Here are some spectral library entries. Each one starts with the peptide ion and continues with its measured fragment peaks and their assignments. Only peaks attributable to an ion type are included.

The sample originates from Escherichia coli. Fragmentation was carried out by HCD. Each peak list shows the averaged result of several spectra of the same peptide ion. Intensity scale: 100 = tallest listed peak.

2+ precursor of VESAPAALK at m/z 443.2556
1) 102.055/25 <immonium E>
2) 129.102/27 <y1-18>
3) 130.087/17 <y1-17>
4) 147.113/27 <y1>
5) 157.134/5 <internal AL-28>
6) 159.077/3 <internal SA>
7) 185.129/3 <internal AL>
8) 201.124/100 <a2>
9) 229.118/39 <b2>
10) 250.166/11 <y5^2+>
11) 256.130/4 <internal SAP>
12) 260.197/17 <y2>
13) 298.140/6 <b3-18>
14) 311.172/5 <internal APAA>
15) 327.167/8 <internal SAPA>
16) 331.234/16 <y3>
17) 353.219/16 <internal PAAL>
18) 402.272/6 <y4>
19) 499.324/63 <y5>
20) 570.362/10 <y6>
21) 657.392/57 <y7>
22) 768.427/9 <y8-18>
23) 786.437/19 <y8>
Probability correct: 99%